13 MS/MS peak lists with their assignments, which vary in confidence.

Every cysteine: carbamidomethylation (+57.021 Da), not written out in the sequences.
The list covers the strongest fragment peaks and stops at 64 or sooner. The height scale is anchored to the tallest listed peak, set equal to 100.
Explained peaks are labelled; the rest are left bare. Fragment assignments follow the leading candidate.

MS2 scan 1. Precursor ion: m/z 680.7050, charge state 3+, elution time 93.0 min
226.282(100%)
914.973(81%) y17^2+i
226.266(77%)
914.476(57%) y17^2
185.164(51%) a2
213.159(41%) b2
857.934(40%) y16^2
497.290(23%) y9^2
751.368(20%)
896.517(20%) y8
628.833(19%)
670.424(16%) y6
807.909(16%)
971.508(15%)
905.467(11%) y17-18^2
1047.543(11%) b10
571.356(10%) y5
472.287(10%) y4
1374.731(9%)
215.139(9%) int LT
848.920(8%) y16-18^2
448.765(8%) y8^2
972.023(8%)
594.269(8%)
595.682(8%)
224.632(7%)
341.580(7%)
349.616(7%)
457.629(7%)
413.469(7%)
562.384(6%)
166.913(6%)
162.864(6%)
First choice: VLLTLEDGPSPPEVVTVPR with a sodium ion in place of a proton (+21.982 Da) (unlocalised) 0.40; alternatively something else 0.60

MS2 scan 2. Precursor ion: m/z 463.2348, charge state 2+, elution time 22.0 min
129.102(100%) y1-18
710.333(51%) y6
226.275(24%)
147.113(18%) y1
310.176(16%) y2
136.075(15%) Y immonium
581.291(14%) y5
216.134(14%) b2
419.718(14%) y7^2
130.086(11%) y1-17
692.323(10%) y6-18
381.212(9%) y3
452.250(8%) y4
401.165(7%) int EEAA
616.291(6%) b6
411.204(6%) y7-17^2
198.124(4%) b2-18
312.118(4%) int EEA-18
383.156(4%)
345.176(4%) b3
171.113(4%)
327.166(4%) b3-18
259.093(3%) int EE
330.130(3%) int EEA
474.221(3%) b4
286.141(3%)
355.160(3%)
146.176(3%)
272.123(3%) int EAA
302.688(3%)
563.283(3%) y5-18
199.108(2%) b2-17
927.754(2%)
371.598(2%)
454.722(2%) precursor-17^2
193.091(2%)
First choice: SKEEAAYK 0.99
Share of listed intensity explained: 87%
Backbone bonds with an ion: 7 of 7
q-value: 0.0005
Taxon: Chlamydomonas reinhardtii

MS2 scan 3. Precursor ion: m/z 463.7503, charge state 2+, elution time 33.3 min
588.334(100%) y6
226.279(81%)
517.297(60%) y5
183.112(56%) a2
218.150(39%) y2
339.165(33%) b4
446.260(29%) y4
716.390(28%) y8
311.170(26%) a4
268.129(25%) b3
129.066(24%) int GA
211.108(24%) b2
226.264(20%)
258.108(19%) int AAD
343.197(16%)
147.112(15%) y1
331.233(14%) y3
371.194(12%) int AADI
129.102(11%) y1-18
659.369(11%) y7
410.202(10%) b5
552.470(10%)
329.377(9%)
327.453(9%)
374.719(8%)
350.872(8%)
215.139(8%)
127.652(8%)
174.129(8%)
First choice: [Glu->pyro-Glu]-EVGAAADIAK 0.75; alternatively something else 0.25

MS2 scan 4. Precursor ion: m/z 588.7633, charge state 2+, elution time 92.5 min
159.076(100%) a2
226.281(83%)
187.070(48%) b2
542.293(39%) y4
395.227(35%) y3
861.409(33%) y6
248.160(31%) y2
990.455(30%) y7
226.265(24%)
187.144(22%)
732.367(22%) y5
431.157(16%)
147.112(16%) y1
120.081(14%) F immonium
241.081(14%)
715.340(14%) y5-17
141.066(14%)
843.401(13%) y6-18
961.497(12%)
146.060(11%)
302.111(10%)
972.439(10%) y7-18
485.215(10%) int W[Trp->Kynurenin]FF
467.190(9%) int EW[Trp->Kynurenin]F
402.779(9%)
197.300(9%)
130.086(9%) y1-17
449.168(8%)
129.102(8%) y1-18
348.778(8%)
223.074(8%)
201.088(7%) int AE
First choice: DAEEW[Trp->Kynurenin]FFTK 0.90
Share of listed intensity explained: 64%
Backbone bonds with an ion: 7 of 8
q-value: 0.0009
Taxon: Homo sapiens

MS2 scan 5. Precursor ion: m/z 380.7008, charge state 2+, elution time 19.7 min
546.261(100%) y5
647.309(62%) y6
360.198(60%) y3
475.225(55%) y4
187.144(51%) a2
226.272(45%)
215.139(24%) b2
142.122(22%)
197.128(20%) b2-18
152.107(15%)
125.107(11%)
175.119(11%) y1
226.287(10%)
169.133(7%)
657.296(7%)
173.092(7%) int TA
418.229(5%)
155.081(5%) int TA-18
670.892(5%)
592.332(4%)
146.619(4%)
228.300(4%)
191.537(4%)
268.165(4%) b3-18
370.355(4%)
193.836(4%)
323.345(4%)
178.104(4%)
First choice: LTAN[Deamidated]GQR 0.99
Share of listed intensity explained: 71%
Backbone bonds with an ion: 5 of 6
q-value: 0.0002
Taxon: Chlamydomonas reinhardtii

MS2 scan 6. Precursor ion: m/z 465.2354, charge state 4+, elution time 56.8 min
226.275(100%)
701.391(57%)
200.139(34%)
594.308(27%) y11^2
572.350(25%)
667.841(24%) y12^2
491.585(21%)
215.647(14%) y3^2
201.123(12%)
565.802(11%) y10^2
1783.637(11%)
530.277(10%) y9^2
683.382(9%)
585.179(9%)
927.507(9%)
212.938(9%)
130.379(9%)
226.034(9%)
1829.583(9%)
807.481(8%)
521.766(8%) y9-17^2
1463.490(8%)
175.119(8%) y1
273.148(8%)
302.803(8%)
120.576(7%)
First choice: N[Deamidated]GTLHFGAQSVEADRVR 0.90
Share of listed intensity explained: 22%
Backbone bonds with an ion: 6 of 16
Taxon: Chlamydomonas reinhardtii

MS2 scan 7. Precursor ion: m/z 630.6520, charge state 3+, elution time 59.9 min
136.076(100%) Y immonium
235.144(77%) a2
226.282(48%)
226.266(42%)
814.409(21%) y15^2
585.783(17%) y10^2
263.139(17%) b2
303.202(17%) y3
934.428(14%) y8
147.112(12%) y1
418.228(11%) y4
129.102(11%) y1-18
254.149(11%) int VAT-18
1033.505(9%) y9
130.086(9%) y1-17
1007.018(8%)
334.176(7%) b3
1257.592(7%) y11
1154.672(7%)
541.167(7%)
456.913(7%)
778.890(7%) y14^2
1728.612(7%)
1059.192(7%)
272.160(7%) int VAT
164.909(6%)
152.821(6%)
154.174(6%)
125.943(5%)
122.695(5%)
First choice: YVATVVSHVQQMEN[Deamidated]GVK 0.98
Share of listed intensity explained: 69%
Backbone bonds with an ion: 9 of 16
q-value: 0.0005
Taxon: Chlamydomonas reinhardtii

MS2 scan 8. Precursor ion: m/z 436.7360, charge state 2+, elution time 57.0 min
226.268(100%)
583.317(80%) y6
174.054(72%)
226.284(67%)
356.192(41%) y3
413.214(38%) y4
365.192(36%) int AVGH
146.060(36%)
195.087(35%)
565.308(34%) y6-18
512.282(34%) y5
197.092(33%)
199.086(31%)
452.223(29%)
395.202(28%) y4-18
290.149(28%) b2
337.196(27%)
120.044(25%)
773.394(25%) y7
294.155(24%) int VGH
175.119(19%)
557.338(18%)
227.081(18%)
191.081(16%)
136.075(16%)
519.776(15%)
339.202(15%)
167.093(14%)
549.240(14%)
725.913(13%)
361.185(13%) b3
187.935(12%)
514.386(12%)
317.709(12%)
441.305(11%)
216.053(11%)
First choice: VW[Trp->Kynurenin]AVGHSL 0.90
Share of listed intensity explained: 36%
Backbone bonds with an ion: 5 of 7
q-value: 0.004

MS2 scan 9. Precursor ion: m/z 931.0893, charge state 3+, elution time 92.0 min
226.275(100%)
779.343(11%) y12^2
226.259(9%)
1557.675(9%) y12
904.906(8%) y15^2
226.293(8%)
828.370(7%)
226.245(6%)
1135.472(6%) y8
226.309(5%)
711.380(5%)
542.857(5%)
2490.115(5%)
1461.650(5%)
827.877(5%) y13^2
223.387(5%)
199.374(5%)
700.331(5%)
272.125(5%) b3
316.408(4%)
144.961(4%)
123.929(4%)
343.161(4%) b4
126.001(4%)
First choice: AEAAAAAGDAPSPGPPPVEYDEFESW[Trp->Kynurenin]R 0.35; alternatively something else 0.65

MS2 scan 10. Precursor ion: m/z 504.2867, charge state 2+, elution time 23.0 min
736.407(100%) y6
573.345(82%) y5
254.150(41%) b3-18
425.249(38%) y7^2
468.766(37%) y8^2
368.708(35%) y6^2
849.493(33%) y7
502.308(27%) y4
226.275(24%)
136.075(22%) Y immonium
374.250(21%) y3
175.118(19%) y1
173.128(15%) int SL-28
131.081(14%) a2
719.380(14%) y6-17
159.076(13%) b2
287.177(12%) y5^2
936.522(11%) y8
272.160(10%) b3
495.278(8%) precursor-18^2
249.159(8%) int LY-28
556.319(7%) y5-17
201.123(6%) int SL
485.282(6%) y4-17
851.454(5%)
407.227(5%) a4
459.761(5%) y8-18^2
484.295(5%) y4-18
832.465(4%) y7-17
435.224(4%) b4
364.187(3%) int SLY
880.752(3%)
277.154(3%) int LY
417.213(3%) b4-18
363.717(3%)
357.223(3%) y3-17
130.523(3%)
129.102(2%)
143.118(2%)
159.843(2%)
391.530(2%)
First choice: ASLYAQGK[Methyl]R 0.90
Share of listed intensity explained: 93%
Backbone bonds with an ion: 7 of 8
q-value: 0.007
Taxon: Chlamydomonas reinhardtii

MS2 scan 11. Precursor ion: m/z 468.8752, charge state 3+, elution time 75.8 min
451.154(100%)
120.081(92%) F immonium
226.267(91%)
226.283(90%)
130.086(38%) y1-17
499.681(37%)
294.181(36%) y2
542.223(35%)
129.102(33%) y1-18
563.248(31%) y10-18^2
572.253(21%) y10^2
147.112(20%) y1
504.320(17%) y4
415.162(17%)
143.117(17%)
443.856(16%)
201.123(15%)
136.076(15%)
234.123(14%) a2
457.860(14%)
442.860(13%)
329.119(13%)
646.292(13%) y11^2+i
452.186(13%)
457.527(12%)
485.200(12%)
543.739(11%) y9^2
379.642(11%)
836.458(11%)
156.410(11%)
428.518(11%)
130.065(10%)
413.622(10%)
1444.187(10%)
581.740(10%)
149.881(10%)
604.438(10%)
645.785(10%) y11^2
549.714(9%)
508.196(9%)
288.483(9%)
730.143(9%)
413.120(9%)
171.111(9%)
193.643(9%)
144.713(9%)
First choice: NFGSVNEDPIFK, carrying a calcium ion in place of two protons (+37.947 Da) at an undetermined site 0.90
Taxon: Chlamydomonas reinhardtii

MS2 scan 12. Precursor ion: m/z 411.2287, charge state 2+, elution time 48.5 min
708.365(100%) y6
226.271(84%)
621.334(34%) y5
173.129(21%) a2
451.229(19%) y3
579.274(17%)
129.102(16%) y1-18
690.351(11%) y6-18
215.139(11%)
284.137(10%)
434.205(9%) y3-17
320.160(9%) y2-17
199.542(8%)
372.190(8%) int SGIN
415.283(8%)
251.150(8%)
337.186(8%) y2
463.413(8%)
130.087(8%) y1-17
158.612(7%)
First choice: ISGINW[Trp->Kynurenin]K 0.90
Share of listed intensity explained: 60%
Backbone bonds with an ion: 4 of 6
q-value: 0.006

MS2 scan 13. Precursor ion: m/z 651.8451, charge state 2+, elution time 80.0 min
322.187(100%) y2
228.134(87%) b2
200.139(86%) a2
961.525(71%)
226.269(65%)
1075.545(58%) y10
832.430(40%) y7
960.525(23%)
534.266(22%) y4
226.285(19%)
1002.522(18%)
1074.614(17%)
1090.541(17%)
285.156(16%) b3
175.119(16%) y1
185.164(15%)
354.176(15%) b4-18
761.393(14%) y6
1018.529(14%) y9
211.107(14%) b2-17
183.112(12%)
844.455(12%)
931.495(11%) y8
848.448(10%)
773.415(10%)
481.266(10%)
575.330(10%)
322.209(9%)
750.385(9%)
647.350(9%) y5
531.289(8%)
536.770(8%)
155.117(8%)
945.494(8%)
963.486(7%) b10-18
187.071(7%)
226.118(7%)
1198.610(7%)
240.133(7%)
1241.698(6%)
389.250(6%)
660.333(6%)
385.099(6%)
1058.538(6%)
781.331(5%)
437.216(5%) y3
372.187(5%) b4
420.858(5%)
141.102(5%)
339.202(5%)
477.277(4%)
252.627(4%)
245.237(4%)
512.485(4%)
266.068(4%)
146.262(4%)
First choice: NLGSVANLPN[Deamidated]FR 0.99
Share of listed intensity explained: 53%
Backbone bonds with an ion: 10 of 11
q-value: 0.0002
Taxon: Chlamydomonas reinhardtii

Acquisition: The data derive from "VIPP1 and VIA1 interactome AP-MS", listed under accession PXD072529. The study's record names Synechocystis sp. PCC 6803 and Chlamydomonas reinhardtii. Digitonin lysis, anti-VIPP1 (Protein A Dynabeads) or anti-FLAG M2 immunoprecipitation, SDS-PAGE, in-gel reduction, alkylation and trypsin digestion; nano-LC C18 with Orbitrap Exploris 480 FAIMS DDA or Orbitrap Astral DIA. Sample details: extract: co-immunoprecipitation eluate, in-gel trypsin digest. The protease used was trypsin. Fragmentation type: HCD.